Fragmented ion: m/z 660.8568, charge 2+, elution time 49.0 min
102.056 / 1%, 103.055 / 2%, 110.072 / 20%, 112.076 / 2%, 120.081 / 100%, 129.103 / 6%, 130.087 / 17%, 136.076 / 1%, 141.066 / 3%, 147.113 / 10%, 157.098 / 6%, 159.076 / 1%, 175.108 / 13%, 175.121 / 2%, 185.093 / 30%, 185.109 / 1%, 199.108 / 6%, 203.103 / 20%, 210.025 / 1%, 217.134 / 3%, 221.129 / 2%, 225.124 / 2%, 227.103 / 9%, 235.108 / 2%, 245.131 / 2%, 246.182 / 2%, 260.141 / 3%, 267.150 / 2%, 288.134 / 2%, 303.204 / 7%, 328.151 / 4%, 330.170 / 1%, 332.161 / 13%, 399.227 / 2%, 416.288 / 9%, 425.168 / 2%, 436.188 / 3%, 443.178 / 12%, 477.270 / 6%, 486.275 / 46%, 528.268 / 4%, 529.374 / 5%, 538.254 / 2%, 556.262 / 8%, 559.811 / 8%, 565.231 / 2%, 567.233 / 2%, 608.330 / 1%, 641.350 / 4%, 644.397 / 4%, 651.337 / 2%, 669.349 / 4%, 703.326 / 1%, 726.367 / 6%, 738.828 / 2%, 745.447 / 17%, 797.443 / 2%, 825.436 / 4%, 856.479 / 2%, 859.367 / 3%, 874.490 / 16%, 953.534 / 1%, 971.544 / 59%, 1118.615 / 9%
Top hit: TTFPETDILGVK (confident)
Mods: none; Theoretical neutral mass: 1319.6973 Da; Share of listed intensity explained: 84%; Backbone bonds with an ion: 10 of 11; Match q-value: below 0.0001; Precursor neutral mass: 1319.699 Da
Peak assignments: 102.056 is E immonium; 120.081 is F immonium; 129.103 is y1-H2O; 130.087 is y1-NH3; 147.113 is y1; 157.098 is int(GV); 175.108 is a2; 185.093 is b2-H2O; 199.108 is int(PE-CO); 203.103 is b2; 217.134 is int(FP-CO); 227.103 is int(PE); 245.131 is int(FP); 246.182 is y2; 303.204 is y3; 328.151 is int(PET); 330.170 is int(TDI); 332.161 is b3-H2O; 399.227 is int(DILG); 416.288 is y4; 443.178 is int(PETD); 477.270 is y9-H2O^2+; 486.275 is y9^2+; 529.374 is y5; 556.262 is int(PETDI); 559.811 is y10^2+; 644.397 is y6; 669.349 is int(PETDIL); 745.447 is y7; 856.479 is y8-H2O; 874.490 is y8; 953.534 is y9-H2O; 971.544 is y9; 1118.615 is y10

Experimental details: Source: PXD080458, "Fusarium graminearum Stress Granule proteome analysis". Sample species: Fusarium graminearum. The sample: extract: stress granule-enriched fraction. The proteins had been digested by trypsin. The peptides were measured on Q Exactive.